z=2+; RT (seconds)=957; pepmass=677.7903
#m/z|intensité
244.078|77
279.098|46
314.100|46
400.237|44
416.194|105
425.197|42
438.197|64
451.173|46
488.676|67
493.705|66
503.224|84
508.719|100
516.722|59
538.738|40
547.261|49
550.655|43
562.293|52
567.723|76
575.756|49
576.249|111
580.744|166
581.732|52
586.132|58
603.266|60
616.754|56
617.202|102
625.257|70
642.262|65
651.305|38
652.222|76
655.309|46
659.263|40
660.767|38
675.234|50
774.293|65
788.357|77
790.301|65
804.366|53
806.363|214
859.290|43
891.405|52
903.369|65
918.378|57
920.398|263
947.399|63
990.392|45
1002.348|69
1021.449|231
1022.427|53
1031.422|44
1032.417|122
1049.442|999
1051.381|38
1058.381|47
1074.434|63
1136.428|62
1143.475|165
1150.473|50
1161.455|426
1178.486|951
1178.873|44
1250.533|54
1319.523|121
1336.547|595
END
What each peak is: 562.29 (b4) | 806.36 (b6 +DE) | 920.40 (b7 +N) | 1049.44 (b8 +E) | 1178.49 (b9 +E) | 788.36 (b6-H2O) | 903.37 (b7-NH3) | 1032.42 (b8-NH3) | 1161.46 (b9-NH3) | 580.74 (b9-H2O^2+) | 616.75 (b10-NH3^2+) | 1021.45 (a8)
Sequence: LERYDENEEAS, probability 99%
Modified residues: none
Chemical formula: C55H83N15O25
Mass error: -1.8 ppm
Share of listed intensity explained: 49%
Neutral mass: 1353.566 Da

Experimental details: Digestion was done with trypsin. Instrument used: timsTOF Pro.